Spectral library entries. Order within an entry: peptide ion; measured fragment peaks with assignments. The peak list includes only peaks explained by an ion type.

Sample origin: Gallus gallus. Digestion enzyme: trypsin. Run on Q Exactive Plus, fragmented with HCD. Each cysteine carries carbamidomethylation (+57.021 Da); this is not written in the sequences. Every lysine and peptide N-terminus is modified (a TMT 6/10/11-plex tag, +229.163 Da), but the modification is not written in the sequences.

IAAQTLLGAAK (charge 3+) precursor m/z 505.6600
```
101.07;7 (immonium Q)
171.11;7 (internal LG)
230.17;43 (whole tag)
242.15;4 (internal LGA)
343.26;7 (b1)
376.27;56 (y1)
414.29;13 (b2)
447.31;41 (y2)
485.33;26 (b3)
518.35;19 (y3)
575.37;100 (y4)
613.39;52 (b4)
686.44;8 (a5)
688.45;26 (y5)
696.42;45 (b5-H2O)
714.43;71 (b5)
809.50;6 (b6-H2O)
827.52;21 (b6)
```
Chance of being right: 0.99

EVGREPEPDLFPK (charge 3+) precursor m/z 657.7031
```
120.08;10 (immonium F)
230.17;99 (whole tag)
237.17;5 (y2^2+)
326.17;6 (internal PDL)
336.21;8 (b4^2+)
359.21;9 (b1)
376.27;26 (y1)
400.73;17 (b5^2+)
473.33;100 (y2)
513.77;23 (b7^2+)
619.81;63 (b9^2+)
620.40;12 (y3)
654.38;7 (b4-NH3)
676.36;7 (b10^2+)
733.48;15 (y4)
749.89;13 (b11^2+)
783.42;19 (b5-NH3)
806.95;7 (y12^2+)
945.56;11 (y6)
1009.51;6 (b7-NH3)
1238.61;6 (b9)
1498.76;5 (b11)
```
Chance of being right: 0.99

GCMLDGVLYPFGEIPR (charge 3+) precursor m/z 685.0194
```
102.05;5 (immonium E)
120.08;12 (immonium F)
136.08;55 (immonium Y)
175.12;8 (y1)
230.17;11 (whole tag)
245.13;7 (internal ML)
255.14;12 (y2-NH3)
272.17;11 (y2)
302.15;5 (internal PFG)
408.22;16 (y7^2+)
431.19;19 (internal PFGE)
447.22;18 (b2)
514.30;7 (y4)
571.32;24 (y5)
578.26;32 (b3)
691.35;8 (b4)
718.38;26 (y6)
806.37;35 (b5)
815.44;100 (y7)
863.39;77 (b6)
934.46;29 (a7)
962.46;59 (b7)
978.49;30 (y8)
1075.54;23 (b8)
1091.58;11 (y9)
```
Chance of being right: 0.99

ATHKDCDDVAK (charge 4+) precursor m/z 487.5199
```
110.07;32 (immonium H)
133.04;5 (immonium C(cam))
230.17;44 (whole tag)
270.16;11 (b3^2+)
273.21;4 (a1)
276.06;3 (internal DC)
299.53;9 (b4^3+)
301.21;6 (b1)
337.87;27 (b5^3+)
376.27;49 (y1)
384.24;3 (b2-H2O)
391.21;6 (b6^3+)
402.25;14 (b2)
429.56;32 (b7^3+)
447.31;100 (y2)
448.79;19 (b4^2+)
467.90;91 (b8^3+)
506.30;21 (b5^2+)
546.38;13 (y3)
643.83;16 (b7^2+)
661.41;8 (y4)
692.34;4 (b8-H2O^2+)
701.34;51 (b8^2+)
748.34;3 (internal KDCD)
776.43;5 (y5)
```
Chance of being right: 0.99

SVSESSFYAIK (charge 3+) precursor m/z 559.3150
```
102.06;6 (immonium E)
120.08;100 (immonium F)
136.08;95 (immonium Y)
207.11;12 (internal SF-CO)
230.17;45 (whole tag)
235.11;6 (internal SF)
317.20;6 (b1)
376.27;91 (y1)
388.28;3 (a2)
416.27;13 (b2)
485.29;9 (b3-H2O)
489.36;66 (y2)
503.30;10 (b3)
604.35;5 (a4)
614.33;3 (b4-H2O)
632.34;18 (b4)
691.38;4 (a5)
701.36;11 (b5-H2O)
719.37;17 (b5)
723.46;27 (y4)
778.41;9 (a6)
788.40;47 (b6-H2O)
806.41;48 (b6)
925.48;14 (a7)
935.46;11 (b7-H2O)
953.48;30 (b7)
1187.58;3 (b9)
```
Chance of being right: 0.99

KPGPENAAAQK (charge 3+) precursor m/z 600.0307
```
230.17;100 (whole tag)
294.22;23 (b1^2+)
371.25;21 (b3^2+)
376.28;76 (y1)
484.30;31 (b5^2+)
504.33;21 (y2)
541.33;45 (b6^2+)
559.43;10 (a1)
575.37;28 (y3)
576.84;40 (b7^2+)
587.43;33 (b1)
594.02;11 (p-H2O^3+)
594.35;31 (p-NH3^3+)
606.33;15 (y10^2+)
612.36;37 (b8^2+)
646.41;27 (y4)
647.88;12 (b9^2+)
717.44;10 (y5)
831.49;12 (y6)
1211.66;26 (y10)
```
Chance of being right: 0.99